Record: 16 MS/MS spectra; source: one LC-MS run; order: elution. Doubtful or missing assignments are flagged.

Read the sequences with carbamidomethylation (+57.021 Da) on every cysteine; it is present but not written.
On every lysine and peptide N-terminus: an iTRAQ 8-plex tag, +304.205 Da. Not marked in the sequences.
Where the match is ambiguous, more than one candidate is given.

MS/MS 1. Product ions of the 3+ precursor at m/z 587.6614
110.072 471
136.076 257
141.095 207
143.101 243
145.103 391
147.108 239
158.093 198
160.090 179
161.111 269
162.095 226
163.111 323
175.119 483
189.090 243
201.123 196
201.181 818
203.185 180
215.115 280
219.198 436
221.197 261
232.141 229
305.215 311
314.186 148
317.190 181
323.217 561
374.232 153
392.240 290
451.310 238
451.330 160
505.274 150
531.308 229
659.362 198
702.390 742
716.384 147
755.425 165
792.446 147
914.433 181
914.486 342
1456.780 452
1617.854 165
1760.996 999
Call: SIVSRPDGGSGLVGR (probable, 90%)
Calculated monoisotopic mass: 1759.9847 Da
Bonds covered: 6 of 14
Matched peaks: 158.09 y1-NH3, 175.12 y1, 215.12 y2-NH3, 232.14 y2, 305.22 whole tag, 314.19 y3-NH3, 392.24 b1, 659.36 b11 2+, 702.39 y8, 914.49 y10, 1761.00 precursor

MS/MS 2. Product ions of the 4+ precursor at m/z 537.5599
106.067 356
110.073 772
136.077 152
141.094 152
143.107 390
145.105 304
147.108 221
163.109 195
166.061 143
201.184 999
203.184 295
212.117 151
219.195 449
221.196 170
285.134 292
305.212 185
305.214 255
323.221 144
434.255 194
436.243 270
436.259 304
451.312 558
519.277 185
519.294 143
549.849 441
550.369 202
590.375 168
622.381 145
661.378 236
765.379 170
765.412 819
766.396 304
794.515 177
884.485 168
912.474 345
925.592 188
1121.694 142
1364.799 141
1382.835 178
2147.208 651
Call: MTLDFHTNKK (confident, 99%)
Calculated monoisotopic mass: 2146.2337 Da
Bonds covered: 5 of 9
Matched peaks: 110.07 imm(H), 305.21 whole tag, 436.26 b1, 451.31 y1, 519.29 b2-H2O, 549.85 y4 2+, 622.38 a3, 765.41 b4, 884.49 a5, 912.47 b5, 1364.80 y6-H2O, 1382.84 y6

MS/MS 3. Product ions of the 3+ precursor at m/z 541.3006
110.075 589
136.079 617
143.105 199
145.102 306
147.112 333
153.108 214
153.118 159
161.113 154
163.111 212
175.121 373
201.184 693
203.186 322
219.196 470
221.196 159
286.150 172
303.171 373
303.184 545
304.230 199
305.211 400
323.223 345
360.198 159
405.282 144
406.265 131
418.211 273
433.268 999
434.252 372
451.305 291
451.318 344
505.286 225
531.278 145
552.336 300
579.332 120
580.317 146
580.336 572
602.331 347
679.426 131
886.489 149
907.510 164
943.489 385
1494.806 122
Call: QFVGGNLALDQR (confident, 99%)
Calculated monoisotopic mass: 1620.8891 Da
Bonds covered: 9 of 11
Matched peaks: 175.12 y1, 286.15 y2-NH3, 303.18 y2, 405.28 a1, 418.21 y3, 433.27 b1, 552.34 a2, 580.34 b2, 602.33 y5, 679.43 b3, 886.49 y8, 907.51 b6, 943.49 y9

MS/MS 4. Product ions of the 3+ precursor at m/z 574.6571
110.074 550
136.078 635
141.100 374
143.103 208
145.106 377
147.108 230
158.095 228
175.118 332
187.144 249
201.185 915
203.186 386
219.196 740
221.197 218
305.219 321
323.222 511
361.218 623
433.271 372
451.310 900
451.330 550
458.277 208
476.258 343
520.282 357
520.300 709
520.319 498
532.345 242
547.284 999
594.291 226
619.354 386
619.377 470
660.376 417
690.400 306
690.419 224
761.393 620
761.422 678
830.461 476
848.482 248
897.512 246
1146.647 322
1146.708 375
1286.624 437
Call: TNVAGTLTLADVSR (confident, 99%)
Calculated monoisotopic mass: 1720.9626 Da
Bonds covered: 9 of 13
Matched peaks: 158.10 y1-NH3, 175.12 y1, 361.22 y3, 520.30 b2, 547.28 y5, 619.38 b3, 660.38 y6, 690.40 b4, 761.42 y7, 830.46 b6-H2O, 848.48 b6

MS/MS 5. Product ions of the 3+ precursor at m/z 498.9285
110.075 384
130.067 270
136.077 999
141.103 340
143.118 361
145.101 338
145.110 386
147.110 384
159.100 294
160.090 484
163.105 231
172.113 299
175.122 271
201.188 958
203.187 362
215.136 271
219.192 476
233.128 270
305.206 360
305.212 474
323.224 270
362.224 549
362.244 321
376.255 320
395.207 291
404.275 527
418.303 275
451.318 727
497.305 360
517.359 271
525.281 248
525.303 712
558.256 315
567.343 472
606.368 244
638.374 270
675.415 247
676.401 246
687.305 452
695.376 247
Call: GYLGLEYYGR (unlikely, 35%); else GYIGLEYYGR (unlikely, 30%); else GYIGIEYYGR (unlikely, 30%)
These differ only by I and L, which have the same mass.
Matched peaks for the first candidate: 136.08 imm(Y), 175.12 y1, 305.21 whole tag, 395.21 y3, 497.31 a2, 525.30 b2, 558.26 y4, 638.37 b3, 687.31 y5

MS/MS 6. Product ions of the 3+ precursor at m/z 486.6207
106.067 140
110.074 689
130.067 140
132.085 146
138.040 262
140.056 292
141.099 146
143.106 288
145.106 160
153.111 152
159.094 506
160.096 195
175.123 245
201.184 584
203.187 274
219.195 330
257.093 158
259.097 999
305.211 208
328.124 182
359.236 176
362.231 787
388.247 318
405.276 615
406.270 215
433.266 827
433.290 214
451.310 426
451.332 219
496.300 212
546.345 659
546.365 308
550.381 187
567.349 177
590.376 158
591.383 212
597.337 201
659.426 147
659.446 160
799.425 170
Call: GAILAMTHALR (confident, 99%)
Calculated monoisotopic mass: 1456.8491 Da
Bonds covered: 7 of 10
Organism: Arachis hypogaea
Matched peaks: 110.07 imm(H), 305.21 whole tag, 359.24 y3, 362.23 b1, 405.28 a2, 433.27 b2, 496.30 y4, 546.37 b3, 597.34 y5, 659.45 b4, 799.43 y7

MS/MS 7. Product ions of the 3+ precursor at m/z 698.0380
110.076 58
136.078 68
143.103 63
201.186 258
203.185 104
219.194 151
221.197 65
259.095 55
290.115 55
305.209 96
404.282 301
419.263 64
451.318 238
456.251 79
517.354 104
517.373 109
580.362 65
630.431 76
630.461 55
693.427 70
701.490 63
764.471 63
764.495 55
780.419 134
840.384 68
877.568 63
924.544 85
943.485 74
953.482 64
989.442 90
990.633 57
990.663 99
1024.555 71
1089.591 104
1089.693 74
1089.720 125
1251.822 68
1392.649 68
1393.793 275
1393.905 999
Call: NVFDYPQPTFQK (probable, 90%)
Calculated monoisotopic mass: 2091.1250 Da
Bonds covered: 5 of 11
Matched peaks: 136.08 imm(Y), 419.26 b1, 451.32 y1, 780.42 b4, 924.54 y5, 943.49 b5

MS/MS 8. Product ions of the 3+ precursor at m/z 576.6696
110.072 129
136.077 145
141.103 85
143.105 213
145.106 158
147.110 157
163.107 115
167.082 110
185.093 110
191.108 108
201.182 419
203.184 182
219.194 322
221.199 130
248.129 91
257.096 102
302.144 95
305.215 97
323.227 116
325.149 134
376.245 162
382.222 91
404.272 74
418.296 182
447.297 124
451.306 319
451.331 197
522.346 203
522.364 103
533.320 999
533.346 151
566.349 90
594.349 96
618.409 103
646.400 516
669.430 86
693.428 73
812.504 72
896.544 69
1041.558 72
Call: LDIPSASAFAK (confident, 99%)
Calculated monoisotopic mass: 1727.0079 Da
Bonds covered: 5 of 10
Matched peaks: 305.22 whole tag, 418.30 b1, 522.36 y2, 533.32 b2, 618.41 a3, 646.40 b3, 669.43 y3

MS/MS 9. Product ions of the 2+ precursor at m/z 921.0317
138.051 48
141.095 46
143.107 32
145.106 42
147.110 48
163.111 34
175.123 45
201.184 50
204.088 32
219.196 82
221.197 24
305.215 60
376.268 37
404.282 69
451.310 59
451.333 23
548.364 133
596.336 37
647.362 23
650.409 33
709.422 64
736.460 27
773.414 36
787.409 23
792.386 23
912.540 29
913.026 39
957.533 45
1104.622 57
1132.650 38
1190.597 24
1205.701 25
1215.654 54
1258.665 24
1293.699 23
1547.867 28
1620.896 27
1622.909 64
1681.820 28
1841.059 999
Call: GFSLPDTTGLPK (probable, 90%)
Calculated monoisotopic mass: 1840.0556 Da
Bonds covered: 4 of 11
Matched peaks: 305.22 whole tag, 451.31 y1, 548.36 y2, 596.34 b3, 709.42 b4, 1132.65 y8, 1293.70 b10, 1841.06 precursor

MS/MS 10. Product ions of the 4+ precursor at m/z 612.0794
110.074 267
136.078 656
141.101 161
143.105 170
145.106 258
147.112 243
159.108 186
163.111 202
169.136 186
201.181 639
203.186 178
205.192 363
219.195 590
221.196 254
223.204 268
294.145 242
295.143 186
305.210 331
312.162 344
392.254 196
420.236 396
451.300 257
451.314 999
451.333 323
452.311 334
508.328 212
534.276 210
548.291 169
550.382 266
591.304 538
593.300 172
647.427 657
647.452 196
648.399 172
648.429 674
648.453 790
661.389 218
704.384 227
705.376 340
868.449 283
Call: DQLYNLQMLEAAHYK (probable, 90%)
Calculated monoisotopic mass: 2444.2983 Da
Bonds covered: 4 of 14
Matched peaks: 136.08 imm(Y), 305.21 whole tag, 420.24 b1, 451.31 y1, 548.29 b2, 661.39 b3

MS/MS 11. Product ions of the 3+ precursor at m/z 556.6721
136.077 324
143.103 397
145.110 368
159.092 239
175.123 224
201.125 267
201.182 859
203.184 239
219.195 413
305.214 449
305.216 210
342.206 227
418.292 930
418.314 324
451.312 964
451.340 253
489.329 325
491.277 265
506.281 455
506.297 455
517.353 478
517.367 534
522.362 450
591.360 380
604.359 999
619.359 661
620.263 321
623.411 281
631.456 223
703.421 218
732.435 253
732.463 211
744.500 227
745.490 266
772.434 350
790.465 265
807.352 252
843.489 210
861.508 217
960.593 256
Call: LADVSAAITAK (possible, 50%); else LADVSAALTAK (possible, 50%)
These differ only by I and L, which have the same mass.
Matched peaks for the first candidate: 305.21 whole tag, 418.29 b1, 451.31 y1, 489.33 b2, 522.36 y2, 604.36 b3, 623.41 y3, 703.42 b4, 790.47 b5, 843.49 b6-H2O, 861.51 b6

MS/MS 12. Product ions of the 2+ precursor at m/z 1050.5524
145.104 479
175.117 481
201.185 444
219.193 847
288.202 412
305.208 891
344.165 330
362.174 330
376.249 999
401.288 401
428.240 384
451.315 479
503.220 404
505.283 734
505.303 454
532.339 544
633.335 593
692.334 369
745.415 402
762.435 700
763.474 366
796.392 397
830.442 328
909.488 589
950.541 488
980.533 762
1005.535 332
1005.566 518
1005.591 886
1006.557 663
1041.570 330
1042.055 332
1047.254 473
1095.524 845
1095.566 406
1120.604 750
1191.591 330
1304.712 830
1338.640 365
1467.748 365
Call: AEQYLADSGVPYTIIR (confident, 99%)
Calculated monoisotopic mass: 2099.1206 Da
Bonds covered: 9 of 15
Matched peaks: 175.12 y1, 288.20 y2, 376.25 b1, 401.29 y3, 505.28 b2, 745.42 y6-NH3, 909.49 b5, 980.53 b6, 1005.57 y9, 1041.57 precursor-H2O 2+, 1042.06 precursor-NH3 2+, 1095.57 b7, 1120.60 y10, 1304.71 y12

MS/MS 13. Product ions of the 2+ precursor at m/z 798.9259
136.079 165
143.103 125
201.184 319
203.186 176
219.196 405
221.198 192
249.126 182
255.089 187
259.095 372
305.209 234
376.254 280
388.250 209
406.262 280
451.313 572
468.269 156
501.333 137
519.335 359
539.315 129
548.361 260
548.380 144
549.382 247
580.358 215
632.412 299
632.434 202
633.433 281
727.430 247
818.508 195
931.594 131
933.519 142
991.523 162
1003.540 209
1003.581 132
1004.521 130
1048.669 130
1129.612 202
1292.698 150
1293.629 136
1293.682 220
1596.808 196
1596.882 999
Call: YAAWVVEVAER (possible, 55%); else YASEVYEK (unlikely, 10%); else none of these (unlikely, 35%)
More than one peptide fits the precursor and some of the fragments.
Matched peaks for the first candidate: 468.27 b1, 539.32 b2, 1129.61 y10

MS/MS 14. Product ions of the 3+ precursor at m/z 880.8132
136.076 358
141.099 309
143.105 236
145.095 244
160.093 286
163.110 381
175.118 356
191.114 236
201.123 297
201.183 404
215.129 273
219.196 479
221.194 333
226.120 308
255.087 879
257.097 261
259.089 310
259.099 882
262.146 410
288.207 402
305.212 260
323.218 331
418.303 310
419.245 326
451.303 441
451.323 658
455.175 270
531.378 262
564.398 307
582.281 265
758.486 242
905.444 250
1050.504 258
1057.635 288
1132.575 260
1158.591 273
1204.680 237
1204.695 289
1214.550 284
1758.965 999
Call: LLNINANFISDEGIEELK (probable, 90%)
Calculated monoisotopic mass: 2639.4632 Da
Bonds covered: 6 of 17
Matched peaks: 305.21 whole tag, 418.30 b1, 451.32 y1, 531.38 b2, 564.40 y2, 1057.64 b7, 1204.70 b8

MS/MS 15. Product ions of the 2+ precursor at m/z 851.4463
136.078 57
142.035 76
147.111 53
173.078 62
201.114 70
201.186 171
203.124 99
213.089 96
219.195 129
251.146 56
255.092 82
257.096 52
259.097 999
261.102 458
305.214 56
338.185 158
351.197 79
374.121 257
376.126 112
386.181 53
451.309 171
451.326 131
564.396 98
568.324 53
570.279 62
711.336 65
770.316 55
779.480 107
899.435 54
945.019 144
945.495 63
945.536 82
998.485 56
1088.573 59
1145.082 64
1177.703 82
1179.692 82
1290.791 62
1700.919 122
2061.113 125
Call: AQWIWFIDYR (possible, 60%); else none of these (possible, 40%)
Matched peaks: 136.08 imm(Y), 305.21 whole tag, 338.19 y2, 899.44 y6

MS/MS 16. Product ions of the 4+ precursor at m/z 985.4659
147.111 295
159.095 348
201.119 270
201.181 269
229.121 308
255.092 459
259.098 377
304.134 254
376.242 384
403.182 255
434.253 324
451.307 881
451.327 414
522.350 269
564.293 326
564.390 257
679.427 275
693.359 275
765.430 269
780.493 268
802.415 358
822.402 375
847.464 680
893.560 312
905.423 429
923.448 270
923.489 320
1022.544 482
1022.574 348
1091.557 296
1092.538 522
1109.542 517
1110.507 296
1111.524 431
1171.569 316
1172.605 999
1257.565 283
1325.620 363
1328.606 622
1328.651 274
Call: EAFLDDDFALAADYYSEAINLDPNNPLLYADR (possible, 60%); else none of these (possible, 40%)
Matched peaks: 434.25 b1, 847.46 y7, 1110.51 b7, 1172.61 y10

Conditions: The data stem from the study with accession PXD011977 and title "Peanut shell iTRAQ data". Organism of origin: Arachis hypogaea. Sample details: run type: fraction series; material: shell; extract: high-pH reversed-phase peptide fraction; itraq channels: mixed treatment conditions. Proteolysis was carried out with trypsin. Mass spectrometer: TripleTOF 5600.